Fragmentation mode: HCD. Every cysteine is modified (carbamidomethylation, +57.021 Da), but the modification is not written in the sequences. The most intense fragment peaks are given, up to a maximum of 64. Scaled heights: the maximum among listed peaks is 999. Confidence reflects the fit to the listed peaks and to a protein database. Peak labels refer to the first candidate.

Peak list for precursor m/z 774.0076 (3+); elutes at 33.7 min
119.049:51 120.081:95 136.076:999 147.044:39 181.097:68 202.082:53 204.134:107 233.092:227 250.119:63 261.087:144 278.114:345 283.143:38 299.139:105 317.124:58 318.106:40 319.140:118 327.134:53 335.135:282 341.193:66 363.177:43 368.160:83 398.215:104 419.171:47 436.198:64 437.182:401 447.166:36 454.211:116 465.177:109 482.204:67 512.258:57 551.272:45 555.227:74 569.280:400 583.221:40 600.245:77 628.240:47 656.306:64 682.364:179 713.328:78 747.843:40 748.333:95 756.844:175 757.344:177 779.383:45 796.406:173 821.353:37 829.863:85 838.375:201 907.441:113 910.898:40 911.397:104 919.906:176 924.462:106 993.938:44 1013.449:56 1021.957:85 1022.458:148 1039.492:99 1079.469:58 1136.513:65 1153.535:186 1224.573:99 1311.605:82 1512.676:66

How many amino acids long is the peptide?
A total of 21 residues.

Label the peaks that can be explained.
imm(Y) 136.076
y_6+ 569.280
b_2+ 278.114
b_3+ 335.135
y_16++ 838.375
y_11+ 1153.535
y_7+ 682.364
y_15++ iso1 757.344
y_17++ 919.906
y_15++ 756.844
y_8+ 796.406
y_10-NH3+ 1022.458
b_2-NH3+ 261.087
NGF internal 319.140
a_4+ 454.211
y_9-NH3+ 907.441
b_4-NH3+ 465.177
y_2+ 204.134
y_9+ 924.462
YY-CO internal 299.139
y_17-NH3++ 911.397
y_4+ 398.215
y_10+ 1039.492
y_12+ 1224.573
y_15-NH3++ 748.333
imm(F) 120.081
y_16-NH3++ 829.863
y_19++ 1021.957
GFY internal 368.160
y_13+ 1311.605
y_14++ 713.328
b_4+ 482.204
y_15+ 1512.676
y_3+ 341.193
y_11-NH3+ 1136.513
y_13++ 656.306
a_2+ 250.119
b_3-H2O+ 317.124
y_5+ 512.258
YY internal 327.134
SN internal 202.082
b_5-NH3+ 628.240
y_8-NH3+ 779.383
y_15-H2O++ 747.843
y_17-H2O++ 910.898
b_3-NH3+ 318.106

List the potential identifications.
#1 YNGFYYSNSANDQNLGNGHGK | 99%

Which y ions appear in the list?
y2, y3, y4, y5, y6, y7, y8, y9, y10, y11, y12, y13, y14, y15, y16, y17 and y19.

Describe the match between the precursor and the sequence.
With a calculated m/z of 774.0053, the error comes to +3.0 ppm.

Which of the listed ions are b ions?
b2, b3 and b4.